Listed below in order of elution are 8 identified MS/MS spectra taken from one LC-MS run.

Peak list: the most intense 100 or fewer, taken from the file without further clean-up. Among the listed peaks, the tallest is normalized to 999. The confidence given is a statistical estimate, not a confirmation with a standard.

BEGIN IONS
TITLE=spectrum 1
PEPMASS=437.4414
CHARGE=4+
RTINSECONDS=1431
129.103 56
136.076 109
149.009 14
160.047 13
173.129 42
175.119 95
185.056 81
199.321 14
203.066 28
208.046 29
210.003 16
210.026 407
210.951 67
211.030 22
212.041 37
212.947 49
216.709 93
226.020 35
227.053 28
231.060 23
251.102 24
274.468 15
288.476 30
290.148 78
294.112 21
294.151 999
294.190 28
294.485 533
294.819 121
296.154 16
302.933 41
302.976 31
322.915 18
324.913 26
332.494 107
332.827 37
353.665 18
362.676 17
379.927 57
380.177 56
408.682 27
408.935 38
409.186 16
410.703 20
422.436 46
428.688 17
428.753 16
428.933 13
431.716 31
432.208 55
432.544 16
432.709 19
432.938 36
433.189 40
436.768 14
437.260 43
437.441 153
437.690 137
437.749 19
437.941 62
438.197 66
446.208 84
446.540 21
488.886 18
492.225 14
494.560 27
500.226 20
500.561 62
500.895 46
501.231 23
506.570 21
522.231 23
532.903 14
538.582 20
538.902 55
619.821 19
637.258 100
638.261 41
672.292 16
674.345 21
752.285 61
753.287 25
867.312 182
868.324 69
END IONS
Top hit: DDYSRDDYRRDDR 0.98
Chemical formula: C69H103N25O29
Monoisotopic mass: 1745.7354 Da
Mass error: +0.7 ppm
Explained intensity: 61%
Species: Homo sapiens
Peak identities: 294.151 y6+++, 294.485 y6+++ isotope, 867.312 b7, 437.441 prec++++, 437.690 prec++++ isotope, 294.819 y6+++ 2nd isotope, 136.076 imm. Y, 332.494 y7+++, 637.258 b5, 175.119 y1, 290.148 y2, 437.941 prec++++ 2nd isotope, 752.285 b6, 379.927 y11++++, 380.177 y11++++ isotope, 432.208 y6-NH3++, 638.261 b5 isotope, 433.189 prec-NH3++++, 408.935 y12++++ isotope, 332.827 y7+++ isotope, 432.938 prec-H2O++++, 431.716 y6-H2O++, 203.066 a2, 408.682 y12++++, 753.287 b6 isotope, 251.102 int. YS, 522.231 int. DYSR, 231.060 b2, 432.709 y6-NH3++ isotope, 409.186 y12++++ 2nd isotope

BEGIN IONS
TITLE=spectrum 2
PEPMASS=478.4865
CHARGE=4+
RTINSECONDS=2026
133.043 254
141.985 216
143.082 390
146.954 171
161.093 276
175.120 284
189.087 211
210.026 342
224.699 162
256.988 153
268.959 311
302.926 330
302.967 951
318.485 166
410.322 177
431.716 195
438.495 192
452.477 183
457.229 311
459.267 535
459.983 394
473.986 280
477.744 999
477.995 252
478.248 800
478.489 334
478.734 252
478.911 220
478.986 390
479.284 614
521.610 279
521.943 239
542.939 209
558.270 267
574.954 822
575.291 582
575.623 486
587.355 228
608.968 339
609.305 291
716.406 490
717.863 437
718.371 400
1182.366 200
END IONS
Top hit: STC[Carbamidomethyl]KGC[Carbamidomethyl]MEKIEKGQVR 0.90
Chemical formula: C76H135N25O26S3
Monoisotopic mass: 1909.9172 Da
Mass error: -0.2 ppm
Explained intensity: 38%
Species: Homo sapiens
Peak identities: 574.954 y14+++, 575.291 y14+++ isotope, 459.267 y4, 716.406 y6, 575.623 y14+++ 2nd isotope, 717.863 y12++, 718.371 y12++ isotope, 478.489 prec++++, 175.120 y1, 473.986 prec-H2O++++, 521.610 y13+++, 161.093 a2, 133.043 imm. C(cam), 521.943 y13+++ isotope, 189.087 b2

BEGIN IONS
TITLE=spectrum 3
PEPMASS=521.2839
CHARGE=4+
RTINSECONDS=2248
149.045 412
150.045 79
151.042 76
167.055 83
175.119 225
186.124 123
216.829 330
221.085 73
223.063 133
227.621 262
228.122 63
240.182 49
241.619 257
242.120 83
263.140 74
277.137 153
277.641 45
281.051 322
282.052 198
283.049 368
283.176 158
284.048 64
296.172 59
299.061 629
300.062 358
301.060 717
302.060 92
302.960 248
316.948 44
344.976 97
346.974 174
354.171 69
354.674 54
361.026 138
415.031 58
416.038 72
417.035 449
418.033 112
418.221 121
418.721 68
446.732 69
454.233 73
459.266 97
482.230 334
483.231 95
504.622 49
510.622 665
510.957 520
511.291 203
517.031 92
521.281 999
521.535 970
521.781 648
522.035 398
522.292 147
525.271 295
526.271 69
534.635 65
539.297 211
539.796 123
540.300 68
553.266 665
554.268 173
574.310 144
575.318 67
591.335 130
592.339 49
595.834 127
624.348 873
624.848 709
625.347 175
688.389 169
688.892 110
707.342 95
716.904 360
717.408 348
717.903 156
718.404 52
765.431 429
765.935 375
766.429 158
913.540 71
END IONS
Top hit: GRMHAPGKGLSQSALPYRR 0.99
Chemical formula: C89H148N32O24S
Monoisotopic mass: 2081.1065 Da
Mass error: -0.0 ppm
Explained intensity: 67%
Species: Homo sapiens
Peak identities: 521.281 prec++++, 521.535 prec++++ isotope, 624.348 y11++, 624.848 y11++ isotope, 553.266 b5, 510.622 y14+++, 521.781 prec++++ 2nd isotope, 510.957 y14+++ isotope, 765.431 y14++, 522.035 prec++++ 3rd isotope, 765.935 y14++ isotope, 716.904 y13++, 717.408 y13++ isotope, 482.230 b4, 525.271 a5, 241.619 b4++, 175.119 y1, 539.297 y9++, 511.291 y14+++ 2nd isotope, 625.347 y11++ 2nd isotope, 554.268 b5 isotope, 688.389 y12++, 283.176 int. PGK, 717.903 y13++ 2nd isotope, 277.137 b5++, 574.310 y4-NH3, 591.335 y4, 595.834 y10++, 539.796 y9++ isotope, 186.124 int. GK, 418.221 b8++, 688.892 y12++ isotope, 459.266 y12+++, 483.231 b4 isotope, 707.342 b7, 517.031 prec-NH3++++, 242.120 b4++ isotope, 454.233 a4, 446.732 b9++, 354.171 b7++, 526.271 a5 isotope, 418.721 b8++ isotope, 540.300 y9++ 2nd isotope, 575.318 y4-NH3 isotope, 296.172 y4++, 354.674 b7++ isotope, 718.404 y13++ 3rd isotope, 592.339 y4 isotope, 277.641 b5++ isotope

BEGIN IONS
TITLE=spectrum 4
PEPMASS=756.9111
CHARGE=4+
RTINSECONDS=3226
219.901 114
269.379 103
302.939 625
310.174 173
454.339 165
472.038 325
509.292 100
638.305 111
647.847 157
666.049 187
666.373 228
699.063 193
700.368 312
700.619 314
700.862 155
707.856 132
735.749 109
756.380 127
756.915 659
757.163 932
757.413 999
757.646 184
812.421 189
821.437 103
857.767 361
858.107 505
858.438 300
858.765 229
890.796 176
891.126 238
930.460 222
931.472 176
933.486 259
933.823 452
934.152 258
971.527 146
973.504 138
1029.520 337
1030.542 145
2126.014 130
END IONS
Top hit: LIKVHLDKAQQNNVEHKVETFSGVYK 0.90
Chemical formula: C136H218N38O40
Monoisotopic mass: 3023.6193 Da
Mass error: -1.3 ppm
Explained intensity: 66%
Species: Homo sapiens
Peak identities: 757.413 prec++++ 2nd isotope, 757.163 prec++++ isotope, 756.915 prec++++, 858.107 y22+++ isotope, 933.823 y24+++ isotope, 857.767 y22+++, 1029.520 y9, 700.368 y6, 858.438 y22+++ 2nd isotope, 933.486 y24+++, 934.152 y24+++ 2nd isotope, 891.126 y23+++ isotope, 858.765 y22+++ 3rd isotope, 930.460 y8, 699.063 b18+++, 666.049 b17+++, 890.796 y23+++, 310.174 y2, 454.339 b4, 647.847 y11++

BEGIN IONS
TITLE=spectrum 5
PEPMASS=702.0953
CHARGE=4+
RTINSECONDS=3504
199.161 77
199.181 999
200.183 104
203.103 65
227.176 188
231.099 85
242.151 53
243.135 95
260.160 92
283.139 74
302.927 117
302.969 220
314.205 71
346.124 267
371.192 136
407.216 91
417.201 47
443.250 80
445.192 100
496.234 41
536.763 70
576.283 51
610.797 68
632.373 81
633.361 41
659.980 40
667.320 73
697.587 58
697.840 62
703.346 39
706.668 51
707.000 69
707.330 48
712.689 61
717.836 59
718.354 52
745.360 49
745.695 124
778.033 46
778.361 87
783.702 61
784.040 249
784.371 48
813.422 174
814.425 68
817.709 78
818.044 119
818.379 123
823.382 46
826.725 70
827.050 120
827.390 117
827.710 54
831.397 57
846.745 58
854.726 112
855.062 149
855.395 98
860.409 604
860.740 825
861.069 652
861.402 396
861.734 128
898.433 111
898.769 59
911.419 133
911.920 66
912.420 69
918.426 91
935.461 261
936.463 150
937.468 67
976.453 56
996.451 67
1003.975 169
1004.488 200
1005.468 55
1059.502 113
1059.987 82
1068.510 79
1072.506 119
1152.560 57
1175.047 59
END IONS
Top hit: LITEDVQGKNC[Carbamidomethyl]LTNFHGMDLTRDK 0.90
Chemical formula: C118H193N35O40S2
Monoisotopic mass: 2804.3585 Da
Mass error: -2.3 ppm
Explained intensity: 59%
Species: Homo sapiens
Peak identities: 199.181 a2, 860.740 y22+++ isotope, 861.069 y22+++ 2nd isotope, 860.409 y22+++, 861.402 y22+++ 3rd isotope, 346.124 int. TED, 935.461 y8, 227.176 b2, 1003.975 y17++, 936.463 y8 isotope, 911.419 y15++, 745.695 y19+++ isotope, 1072.506 y9, 1059.502 y18-NH3++, 200.183 a2 isotope, 445.192 int. TEDV, 918.426 y8-NH3, 231.099 int. TE, 632.373 y5, 667.320 y11++, 536.763 y9++, 826.725 y21+++, 912.420 y15++ 2nd isotope, 937.468 y8 2nd isotope, 911.920 y15++ isotope, 203.103 int. TE-CO, 697.840 prec-NH3++++, 783.702 y20+++, 717.836 y12++, 1175.047 y20++, 697.587 prec-H2O++++, 745.360 y19+++

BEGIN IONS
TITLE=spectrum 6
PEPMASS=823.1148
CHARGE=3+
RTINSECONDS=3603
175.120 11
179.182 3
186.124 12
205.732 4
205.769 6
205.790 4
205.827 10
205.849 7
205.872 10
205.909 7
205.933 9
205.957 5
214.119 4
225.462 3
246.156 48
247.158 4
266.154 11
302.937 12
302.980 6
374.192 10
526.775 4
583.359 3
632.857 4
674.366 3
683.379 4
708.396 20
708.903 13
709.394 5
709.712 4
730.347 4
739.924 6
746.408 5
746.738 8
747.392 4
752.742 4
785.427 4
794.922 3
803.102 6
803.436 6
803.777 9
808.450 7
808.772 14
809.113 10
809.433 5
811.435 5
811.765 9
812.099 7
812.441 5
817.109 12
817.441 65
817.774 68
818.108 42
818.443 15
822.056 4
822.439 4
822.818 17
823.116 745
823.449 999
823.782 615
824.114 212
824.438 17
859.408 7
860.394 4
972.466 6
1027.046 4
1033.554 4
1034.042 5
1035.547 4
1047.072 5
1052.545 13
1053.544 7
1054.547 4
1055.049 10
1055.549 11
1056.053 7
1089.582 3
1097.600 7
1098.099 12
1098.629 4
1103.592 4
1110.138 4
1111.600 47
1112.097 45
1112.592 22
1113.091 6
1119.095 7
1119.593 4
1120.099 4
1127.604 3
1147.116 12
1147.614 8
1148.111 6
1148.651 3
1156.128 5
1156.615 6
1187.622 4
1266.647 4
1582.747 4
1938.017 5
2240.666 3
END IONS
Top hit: NVKGPVREGDVLTLLESEREAR 0.90
Chemical formula: C104H179N33O36
Monoisotopic mass: 2466.3190 Da
Mass error: +1.4 ppm
Explained intensity: 90%
Species: Homo sapiens
Peak identities: 823.449 prec+++ isotope, 823.116 prec+++, 823.782 prec+++ 2nd isotope, 824.114 prec+++ 3rd isotope, 817.774 prec-NH3+++ isotope, 817.441 prec-NH3+++, 246.156 y2, 1111.600 b20++, 1112.097 b20++ isotope, 818.108 prec-NH3+++ 2nd isotope, 1112.592 b20++ 2nd isotope, 708.396 y12++, 818.443 prec-NH3+++ 3rd isotope, 708.903 y12++ isotope, 1052.545 b10, 186.124 a2, 817.109 prec-H2O+++, 1147.116 b21++, 1055.549 y19-NH3++ isotope, 266.154 y4++, 175.120 y1, 374.192 y6++, 1055.049 y19-NH3++, 1147.614 b21++ isotope, 1056.053 y19-NH3++ 2nd isotope, 1053.544 b10 isotope, 1119.095 y20-NH3++, 1148.111 b21++ 2nd isotope, 972.466 y8-NH3, 1113.091 b20++ 3rd isotope, 739.924 b14++, 1047.072 b19++, 1054.547 b10 2nd isotope, 526.775 b10++, 683.379 b13++, 1120.099 y20-NH3++ 2nd isotope, 632.857 b12++, 1119.593 y20-NH3++ isotope, 247.158 y2 isotope, 214.119 b2, 730.347 y6-NH3, 674.366 b13-H2O++, 1127.604 y20++

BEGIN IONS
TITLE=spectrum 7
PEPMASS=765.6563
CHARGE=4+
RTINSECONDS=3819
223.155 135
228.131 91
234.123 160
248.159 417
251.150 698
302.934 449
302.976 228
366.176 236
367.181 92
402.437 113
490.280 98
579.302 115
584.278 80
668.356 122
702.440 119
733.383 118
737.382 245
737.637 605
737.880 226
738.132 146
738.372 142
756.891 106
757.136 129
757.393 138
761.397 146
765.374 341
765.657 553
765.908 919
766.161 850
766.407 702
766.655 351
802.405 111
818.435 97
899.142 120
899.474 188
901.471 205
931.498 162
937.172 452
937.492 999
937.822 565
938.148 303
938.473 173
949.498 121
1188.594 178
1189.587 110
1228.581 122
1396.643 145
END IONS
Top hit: LHDIEFYKARVEELKEDNQVLLETK 0.90
Chemical formula: C137H219N35O44
Monoisotopic mass: 3058.5975 Da
Mass error: -0.5 ppm
Explained intensity: 50%
Species: Homo sapiens
Peak identities: 765.908 prec++++ isotope, 766.161 prec++++ 2nd isotope, 766.407 prec++++ 3rd isotope, 251.150 b2, 737.637 y24++++ isotope, 765.657 prec++++, 937.172 y23+++, 248.159 y2, 737.382 y24++++, 366.176 b3, 1188.594 y10, 761.397 prec-NH3++++, 223.155 a2, 702.440 y6, 490.280 y4, 367.181 b3 isotope

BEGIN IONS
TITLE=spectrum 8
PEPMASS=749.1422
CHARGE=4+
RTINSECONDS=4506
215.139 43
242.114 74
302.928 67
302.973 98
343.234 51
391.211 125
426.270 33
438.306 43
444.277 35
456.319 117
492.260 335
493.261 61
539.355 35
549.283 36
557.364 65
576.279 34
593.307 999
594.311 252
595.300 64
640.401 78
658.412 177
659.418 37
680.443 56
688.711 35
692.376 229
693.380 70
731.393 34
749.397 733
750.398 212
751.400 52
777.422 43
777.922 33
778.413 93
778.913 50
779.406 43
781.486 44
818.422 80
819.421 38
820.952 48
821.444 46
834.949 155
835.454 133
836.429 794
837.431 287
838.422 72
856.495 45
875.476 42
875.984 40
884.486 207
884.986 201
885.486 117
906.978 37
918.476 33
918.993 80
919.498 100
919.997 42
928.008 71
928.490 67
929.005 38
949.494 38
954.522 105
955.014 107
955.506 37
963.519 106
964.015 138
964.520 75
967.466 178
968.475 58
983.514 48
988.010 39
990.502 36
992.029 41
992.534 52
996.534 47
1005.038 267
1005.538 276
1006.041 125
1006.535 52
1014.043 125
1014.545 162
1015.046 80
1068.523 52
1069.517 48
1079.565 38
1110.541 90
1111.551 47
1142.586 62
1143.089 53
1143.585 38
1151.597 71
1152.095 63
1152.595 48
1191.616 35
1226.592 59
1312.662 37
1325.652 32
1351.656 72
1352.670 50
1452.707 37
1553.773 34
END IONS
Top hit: TLKLTTPTYGDLNHLVSATM[Oxidation]SGVTTSLR 0.90
Chemical formula: C129H217N35O44S
Monoisotopic mass: 2992.5539 Da
Mass error: -4.8 ppm
Explained intensity: 43%
Species: Homo sapiens
Peak identities: 836.429 y16-H2O++, 1005.538 b19-H2O++ isotope, 1005.038 b19-H2O++, 884.486 b16++, 884.986 b16++ isotope, 658.412 b6, 1014.545 b19++ isotope, 834.949 b15++, 964.015 b18++ isotope, 835.454 b15++ isotope, 1006.041 b19-H2O++ 2nd isotope, 1014.043 b19++, 885.486 b16++ 2nd isotope, 456.319 b4, 963.519 b18++, 954.522 b18-H2O++, 919.498 b17-H2O++ isotope, 778.413 b14++, 1015.046 b19++ 2nd isotope, 918.993 b17-H2O++, 640.401 b6-H2O, 964.520 b18++ 2nd isotope, 928.008 b17++, 557.364 b5, 1226.592 y12, 1006.535 b19-H2O++ 3rd isotope, 1068.523 y10, 343.234 b3, 778.913 b14++ isotope, 1069.517 y10 isotope, 438.306 b4-H2O, 215.139 b2, 875.476 b16-H2O++, 919.997 b17-H2O++ 2nd isotope, 875.984 b16-H2O++ isotope, 659.418 b6 isotope, 1191.616 b11, 539.355 b5-H2O

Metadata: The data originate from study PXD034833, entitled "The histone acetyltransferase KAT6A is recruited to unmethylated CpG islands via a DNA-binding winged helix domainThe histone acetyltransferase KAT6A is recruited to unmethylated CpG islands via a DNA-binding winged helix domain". Sample organism: Homo sapiens. Sample details: strain: HEK293; material: cells; extract: FLAG immunoprecipitation. The peptides come from proteins digested with trypsin. The peptide ions were fragmented by HCD; the mass spectrometer was Q Exactive HF.